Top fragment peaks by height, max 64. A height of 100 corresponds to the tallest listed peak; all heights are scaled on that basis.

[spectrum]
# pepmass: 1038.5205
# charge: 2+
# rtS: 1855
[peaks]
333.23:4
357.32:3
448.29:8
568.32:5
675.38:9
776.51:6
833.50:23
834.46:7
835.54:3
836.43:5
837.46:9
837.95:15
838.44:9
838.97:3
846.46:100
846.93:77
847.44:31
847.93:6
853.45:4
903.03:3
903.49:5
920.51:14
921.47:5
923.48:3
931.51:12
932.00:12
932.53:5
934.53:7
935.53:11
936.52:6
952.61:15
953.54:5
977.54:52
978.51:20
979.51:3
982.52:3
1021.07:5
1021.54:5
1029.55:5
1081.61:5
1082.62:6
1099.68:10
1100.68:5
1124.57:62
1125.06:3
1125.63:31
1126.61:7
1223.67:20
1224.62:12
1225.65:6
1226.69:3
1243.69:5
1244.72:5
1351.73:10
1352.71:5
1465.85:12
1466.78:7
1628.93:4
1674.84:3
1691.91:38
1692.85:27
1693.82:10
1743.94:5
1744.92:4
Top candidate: LTGLPENQVFGSGTNLDSAR
Conf.: firm, 99%
PTMs: none
Chemical formula: C88H142N26O32
Calculated monoisotopic mass: 2075.0283 Da
Explained intensity: 70%
Order not shown by the fragments: L1-T2, P5-E6, N15-L16, S18-R20
Ions assigned: y16 2+ 846.46 | y11 1124.57 | y10 977.54 | y16 1691.91 | y16 isotope 1692.85 | y8 833.50 | y12 1223.67 | y10 isotope 978.51 | b9 952.61 | y9 920.51 | y12 isotope 1224.62 | y14 1465.85 | y18 2+ 931.51 | b9-NH3 935.53 | y13 1351.73 | b10 1099.68 | y16-H2O 2+ 837.46 | y6 675.38 | y4 448.29 | y8 isotope 834.46 | b9-H2O 934.53 | y14 isotope 1466.78 | b10-NH3 1082.62 | b9-NH3 isotope 936.52 | y7 776.51 | b17 1743.94 | precursor-H2O 2+ 1029.55 | b9 isotope 953.54 | y13 isotope 1352.71 | y9 isotope 921.47 | y9-NH3 903.49 | b10 isotope 1100.68 | b8-NH3 836.43 | b10-H2O 1081.61 | b12 1243.69 | b16 1628.93 | y3 333.23 | b8 853.45 | b17 isotope 1744.92 | a4 357.32 | y16-NH3 1674.84 | y17 2+ 903.03

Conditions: Organisms in this study: Bifidobacterium longum subsp. infantis and Bifidobacterium longum subsp. infantis ATCC 15697 = JCM 1222 = DSM 20088. Recorded for this sample: strain: ATCC 15697 (UMA 272); material: cells; medium: modified MRS with L-cysteine 0.03% only; time: mid-exponential phase. Proteolysis was carried out with trypsin. Mass spectrometer: Orbitrap Fusion. Fragment tolerance: 0.5 m/z.